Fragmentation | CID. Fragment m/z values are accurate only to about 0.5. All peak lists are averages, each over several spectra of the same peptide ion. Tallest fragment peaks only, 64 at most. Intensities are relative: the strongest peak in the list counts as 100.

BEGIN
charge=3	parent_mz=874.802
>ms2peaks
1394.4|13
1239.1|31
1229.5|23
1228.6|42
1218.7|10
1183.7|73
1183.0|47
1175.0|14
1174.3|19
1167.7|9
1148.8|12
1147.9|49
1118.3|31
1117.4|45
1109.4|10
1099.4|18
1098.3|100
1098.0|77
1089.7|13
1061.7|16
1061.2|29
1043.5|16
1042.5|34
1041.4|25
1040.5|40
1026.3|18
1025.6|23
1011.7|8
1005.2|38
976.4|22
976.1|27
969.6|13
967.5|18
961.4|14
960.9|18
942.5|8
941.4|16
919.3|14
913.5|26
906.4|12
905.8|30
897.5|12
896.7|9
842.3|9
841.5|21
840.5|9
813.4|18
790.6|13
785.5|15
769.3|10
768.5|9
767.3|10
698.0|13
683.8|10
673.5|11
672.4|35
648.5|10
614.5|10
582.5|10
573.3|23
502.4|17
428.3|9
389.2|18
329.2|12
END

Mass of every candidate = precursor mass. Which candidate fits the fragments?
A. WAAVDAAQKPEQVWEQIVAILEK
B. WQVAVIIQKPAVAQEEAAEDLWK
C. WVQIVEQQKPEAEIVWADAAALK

Pick A, WAAVDAAQKPEQVWEQIVAILEK. Matched b and y fragment ions: 34 for A, 6 for B and 4 for C.

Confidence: confident
Peak annotations: 329.2: b3; 389.2: y3; 428.3: b4; 502.4: y4; 573.3: y5; 648.5: b12²⁺; 672.4: y6; 673.5: y6 iso1; 698.0: b13²⁺; 785.5: y7; 813.4: b8; 841.5: y14²⁺; 913.5: y8; 919.3: b16²⁺; 941.4: b9; 942.5: b9 iso1; 969.6: y16²⁺; 976.1: b17²⁺; 1005.2: y17²⁺; 1025.6: b18²⁺; 1040.5: y18²⁺; 1042.5: y9; 1043.5: y9 iso1; 1061.2: b19²⁺; 1098.3: y19²⁺; 1117.4: b20²⁺; 1147.9: y20²⁺; 1174.3: b21²⁺ or y21-H2O²⁺; 1183.0: y21²⁺; 1218.7: y22²⁺; 1228.6: y10; 1229.5: y10 iso1; 1239.1: b22²⁺